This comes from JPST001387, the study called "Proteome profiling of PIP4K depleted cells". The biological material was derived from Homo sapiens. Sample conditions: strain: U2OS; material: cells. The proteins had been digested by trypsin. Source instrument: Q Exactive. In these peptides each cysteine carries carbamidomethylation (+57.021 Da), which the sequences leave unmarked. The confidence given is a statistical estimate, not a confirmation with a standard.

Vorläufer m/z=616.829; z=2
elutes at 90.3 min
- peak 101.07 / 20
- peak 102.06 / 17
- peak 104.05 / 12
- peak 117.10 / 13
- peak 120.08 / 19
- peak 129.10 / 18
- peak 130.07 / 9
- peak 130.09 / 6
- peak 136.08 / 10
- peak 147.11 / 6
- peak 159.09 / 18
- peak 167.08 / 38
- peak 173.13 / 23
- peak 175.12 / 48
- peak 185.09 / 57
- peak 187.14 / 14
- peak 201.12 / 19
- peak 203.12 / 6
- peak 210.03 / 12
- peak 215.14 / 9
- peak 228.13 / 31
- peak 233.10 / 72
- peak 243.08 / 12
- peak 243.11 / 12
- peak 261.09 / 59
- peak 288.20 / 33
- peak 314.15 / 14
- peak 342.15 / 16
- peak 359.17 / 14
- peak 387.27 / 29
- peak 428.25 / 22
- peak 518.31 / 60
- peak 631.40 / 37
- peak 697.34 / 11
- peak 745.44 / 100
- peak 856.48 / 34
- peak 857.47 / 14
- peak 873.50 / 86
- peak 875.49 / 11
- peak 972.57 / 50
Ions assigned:
y1 +R	175.12
y2 +L	288.20
y3 +V	387.27
y4 +M	518.31
y5 +L	631.40
y6 +N	745.44
y7 +Q	873.50
y8 +V	972.57
b2 +EM	261.09
y7-NH3	856.48
b2-H2O	243.08
b3-H2O	342.15
b6-H2O	697.34
a1	102.06
a2	233.10
internal VQ	228.13
internal QN	243.11
internal MVQ	359.17
imm Q	101.07
imm M	104.05
Proposed peptide: EMVQNLMVLR (0.99)
Monoisotopic mass: 1231.6417 Da
Matched intensity: 69%
Bond coverage: 8 of 9
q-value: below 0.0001
Species: Homo sapiens